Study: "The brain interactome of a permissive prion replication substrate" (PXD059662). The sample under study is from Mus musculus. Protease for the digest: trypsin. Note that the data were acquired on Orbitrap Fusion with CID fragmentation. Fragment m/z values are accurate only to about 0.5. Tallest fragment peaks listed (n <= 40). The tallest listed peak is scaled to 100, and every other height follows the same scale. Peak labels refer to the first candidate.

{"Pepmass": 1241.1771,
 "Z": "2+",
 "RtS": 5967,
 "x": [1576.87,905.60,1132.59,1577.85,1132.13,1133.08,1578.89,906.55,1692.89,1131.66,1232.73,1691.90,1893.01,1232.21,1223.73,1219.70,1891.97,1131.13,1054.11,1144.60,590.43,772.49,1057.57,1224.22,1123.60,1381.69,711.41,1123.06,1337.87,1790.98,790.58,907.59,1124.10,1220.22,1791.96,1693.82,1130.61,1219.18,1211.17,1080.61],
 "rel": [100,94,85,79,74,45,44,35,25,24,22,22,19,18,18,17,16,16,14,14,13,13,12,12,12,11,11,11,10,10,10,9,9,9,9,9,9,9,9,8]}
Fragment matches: y5+ (711.41) | y9+ (1057.57) | y10+ (1144.60) | y11+ (1576.87) | y12+ (1691.90) | y13+ (1790.98) | y14+ (1891.97) | b3+ (590.43) | b5+ (790.58) | b6+ (905.60) | b7+ (1337.87) | b5-H2O+ (772.49) | precursor-H2O++ (1232.21) | b6+ iso1 (906.55) | y11+ iso1 (1577.85) | y12+ iso1 (1692.89) | y13+ iso1 (1791.96) | y14+ iso1 (1893.01)
Interpretation: [iTRAQ8plex]-ATLTVDK[iTRAQ8plex]SSSTAYMELR
Confidence: 45%
Alternative assignments: [iTRAQ8plex]-ATLTVDK[iTRAQ8plex]SSSATYMELR, 45%